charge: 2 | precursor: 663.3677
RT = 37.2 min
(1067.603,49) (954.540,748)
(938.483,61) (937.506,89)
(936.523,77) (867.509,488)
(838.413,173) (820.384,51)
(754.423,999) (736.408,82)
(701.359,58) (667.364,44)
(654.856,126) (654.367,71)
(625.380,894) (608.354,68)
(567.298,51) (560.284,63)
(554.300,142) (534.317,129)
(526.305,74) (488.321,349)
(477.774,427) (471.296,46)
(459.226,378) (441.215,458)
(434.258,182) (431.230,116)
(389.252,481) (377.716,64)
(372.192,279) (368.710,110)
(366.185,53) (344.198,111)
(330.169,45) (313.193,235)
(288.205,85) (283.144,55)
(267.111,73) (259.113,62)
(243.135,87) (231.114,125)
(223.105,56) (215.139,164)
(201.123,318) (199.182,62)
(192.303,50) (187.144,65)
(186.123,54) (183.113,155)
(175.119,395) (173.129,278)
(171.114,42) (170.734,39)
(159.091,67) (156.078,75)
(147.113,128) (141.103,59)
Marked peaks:
| m/z | ion |
|---|---|
| 175.119 | y1 |
| 288.205 | y2 |
| 389.252 | y3 |
| 488.321 | y4 |
| 625.380 | y5 |
| 313.193 | y5 2+ |
| 754.423 | y6 |
| 377.716 | y6 2+ |
| 867.509 | y7 |
| 434.258 | y7 2+ |
| 954.540 | y8 |
| 477.774 | y8 2+ |
| 534.317 | y9 2+ |
| 372.192 | b3 |
| 459.226 | b4 |
| 701.359 | b6 |
| 838.413 | b7 |
| 471.296 | y4-NH3 |
| 608.354 | y5-NH3 |
| 736.408 | y6-H2O |
| 368.710 | y6-H2O 2+ |
| 936.523 | y8-H2O |
| 937.506 | y8-NH3 |
| 441.215 | b4-H2O |
| 554.300 | b5-H2O |
| 231.114 | a2 |
| 344.198 | a3 |
| 431.230 | a4 |
| 654.367 | p-H2O 2+ |
| 654.856 | p-NH3 2+ |
| 173.129 | int(LS-CO) |
| 183.113 | int(LS-H2O) |
| 187.144 | int(TI-CO) |
| 201.123 | int(LS) |
| 215.139 | int(TI) |
| 243.135 | int(LE) |
| 267.111 | int(EH) |
| 330.169 | int(SLE) |
What it could be: {"(pyro)-QFLSLEHVTIR": "secure"}
Formula: C61H96N16O17
Calculated monoisotopic mass: 1324.7139 Da
Neutral mass: 1324.721 Da

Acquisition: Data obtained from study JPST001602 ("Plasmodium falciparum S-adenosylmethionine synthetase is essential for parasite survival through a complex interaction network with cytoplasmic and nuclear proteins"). Recorded for this sample: organism: Plasmodium falciparum; strain: NF54; extract: streptavidin pull-down of biotinylated proteins; method: nanoLC-MS/MS Orbitrap Exploris 480 DDA positive mode. Protease for the digest: trypsin. The fragments were produced by HCD.